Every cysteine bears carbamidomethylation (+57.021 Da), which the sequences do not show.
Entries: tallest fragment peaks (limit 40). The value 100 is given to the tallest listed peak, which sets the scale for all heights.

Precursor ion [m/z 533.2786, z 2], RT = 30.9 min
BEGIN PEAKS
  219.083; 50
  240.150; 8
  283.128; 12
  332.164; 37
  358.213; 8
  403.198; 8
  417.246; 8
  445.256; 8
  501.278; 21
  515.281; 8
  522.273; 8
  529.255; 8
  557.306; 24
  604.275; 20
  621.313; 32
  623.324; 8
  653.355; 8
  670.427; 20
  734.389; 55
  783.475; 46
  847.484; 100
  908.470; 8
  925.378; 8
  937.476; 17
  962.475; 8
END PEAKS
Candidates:
1. AM[Oxidation]ILAQM[Oxidation]QK, very likely, 90%
Elemental formula: C44H80N12O14S2; Matched intensity: 57%; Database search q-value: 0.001; Taxon: Xenopus laevis; Residues the ladder does not order: A1-M2, A5-K9
Annotation:
b2: 219.083
b3: 332.164
y3-CH4SO: 358.213
b4: 445.256
y5-NH3: 604.275
y5: 621.313
y6: 734.389
y7: 847.484

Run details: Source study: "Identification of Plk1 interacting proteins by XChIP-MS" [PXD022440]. The sample derives from Xenopus laevis. Recorded for this sample: material: chromatin immunoprecipitate from sperm nuclei replicated in egg extract; extract: formaldehyde cross-linked chromatin immunoprecipitation, in-gel tryptic digest. Proteins were subjected to digestion with trypsin. Recorded on TripleTOF 4600.